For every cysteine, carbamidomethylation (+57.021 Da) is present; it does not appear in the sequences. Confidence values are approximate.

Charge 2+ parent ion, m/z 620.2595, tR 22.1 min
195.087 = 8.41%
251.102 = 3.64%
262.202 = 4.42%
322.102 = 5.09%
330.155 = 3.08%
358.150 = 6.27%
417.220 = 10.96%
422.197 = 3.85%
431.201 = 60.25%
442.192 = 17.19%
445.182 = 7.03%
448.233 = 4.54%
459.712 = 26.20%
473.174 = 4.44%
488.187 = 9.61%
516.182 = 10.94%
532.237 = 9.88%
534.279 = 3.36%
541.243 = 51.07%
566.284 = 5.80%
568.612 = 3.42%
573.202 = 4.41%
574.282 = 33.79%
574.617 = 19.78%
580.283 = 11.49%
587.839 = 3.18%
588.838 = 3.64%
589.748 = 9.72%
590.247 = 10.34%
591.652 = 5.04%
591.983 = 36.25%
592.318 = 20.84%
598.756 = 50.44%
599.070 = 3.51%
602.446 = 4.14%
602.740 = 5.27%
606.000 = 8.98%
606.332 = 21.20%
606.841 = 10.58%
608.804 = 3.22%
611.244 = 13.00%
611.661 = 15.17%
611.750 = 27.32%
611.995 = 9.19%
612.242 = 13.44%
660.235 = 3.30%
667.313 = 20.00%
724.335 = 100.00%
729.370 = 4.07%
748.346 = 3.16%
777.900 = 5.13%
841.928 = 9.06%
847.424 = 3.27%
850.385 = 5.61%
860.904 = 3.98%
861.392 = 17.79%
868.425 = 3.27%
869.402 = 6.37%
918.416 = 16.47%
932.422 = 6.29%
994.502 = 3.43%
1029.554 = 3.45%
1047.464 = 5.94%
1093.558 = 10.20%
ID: [Carbamyl]-DYGHGSYGGQR - 0.99
Mods: carbamylation on the N-terminus | Monoisotopic mass: 1238.5065 Da | Matched intensity: 50% | Cleavages seen: 7 of 10 | Protein's organism: Homo sapiens | Measured neutral mass: 1238.504 Da
Peak annotations: 195.087 (internal GH) | 251.102 (internal SY) | 322.102 (b2) | 358.150 (internal YGH) | 417.220 (y4) | 422.197 (y8-H2O(2+)) | 431.201 (y8(2+)) | 445.182 (internal HGSY) | 459.712 (y9(2+)) | 488.187 (a4) | 516.182 (b4) | 532.237 (y10-H2O(2+)) | 541.243 (y10(2+)) | 573.202 (b5) | 580.283 (y5) | 611.750 (precursor-NH3(2+)) | 660.235 (b6) | 667.313 (y6) | 724.335 (y7) | 861.392 (y8) | 918.416 (y9)

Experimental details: The sample was prepared from Homo sapiens. Sample conditions: strain: BT-474; material: cultured breast cancer cells; extract: full proteome, hydrophilic strong anion exchange fractionation; fraction: 15. Proteins were subjected to digestion with trypsin. Fragmentation: HCD.